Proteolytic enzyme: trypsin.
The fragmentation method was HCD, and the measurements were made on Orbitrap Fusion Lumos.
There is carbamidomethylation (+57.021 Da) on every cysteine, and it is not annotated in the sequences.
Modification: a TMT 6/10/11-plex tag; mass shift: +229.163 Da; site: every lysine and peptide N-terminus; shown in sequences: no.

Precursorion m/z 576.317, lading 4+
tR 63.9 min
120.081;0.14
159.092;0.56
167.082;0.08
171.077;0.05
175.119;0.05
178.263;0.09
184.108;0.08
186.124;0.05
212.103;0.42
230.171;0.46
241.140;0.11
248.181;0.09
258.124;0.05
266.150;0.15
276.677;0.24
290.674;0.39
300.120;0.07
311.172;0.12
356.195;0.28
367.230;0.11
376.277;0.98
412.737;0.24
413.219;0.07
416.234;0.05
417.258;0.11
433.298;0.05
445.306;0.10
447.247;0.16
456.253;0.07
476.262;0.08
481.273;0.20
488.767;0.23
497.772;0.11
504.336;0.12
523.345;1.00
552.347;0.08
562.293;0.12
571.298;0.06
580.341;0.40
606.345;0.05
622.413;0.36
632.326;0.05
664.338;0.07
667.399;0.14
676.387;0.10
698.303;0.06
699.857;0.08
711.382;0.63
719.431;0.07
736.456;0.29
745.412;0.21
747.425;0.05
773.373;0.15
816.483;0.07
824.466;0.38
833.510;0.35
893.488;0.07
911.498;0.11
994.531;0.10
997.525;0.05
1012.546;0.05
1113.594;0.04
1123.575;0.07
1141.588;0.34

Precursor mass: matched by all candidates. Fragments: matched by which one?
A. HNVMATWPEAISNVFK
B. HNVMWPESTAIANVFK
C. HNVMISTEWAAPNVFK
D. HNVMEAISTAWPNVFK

(C)
b and y ions with a match: 12 for A, 14 for B, 22 for C and 14 for D.

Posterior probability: 99%
Peak assignments: y2 (523.345), y1 (376.277), b4 (711.382), imm. W (159.092), intact tag (230.171), internal PN (212.103), b3 (580.341), b3++ (290.674), b5 (824.466), y3 (622.413), y5 (833.510), b8 (1141.588), y4 (736.456), b4++ (356.195), b5++ (412.737), b2 (481.273), b6-H2O++ (447.247), imm. F (120.081), internal PNV (311.172), b8-H2O++ (562.293), b1 (367.230), y5++ (417.258), b6 (911.498), b7-H2O++ (497.772), b2++ (241.140), b7-H2O (994.531), internal PN-CO (184.108), b10++ (699.857), a3 (552.347), b6-H2O (893.488), y5-NH3 (816.483), b9++ (664.338), b6++ (456.253), b8-H2O (1123.575), y4-NH3 (719.431), b8++ (571.298), internal WA (258.124), b7 (1012.546), a8 (1113.594)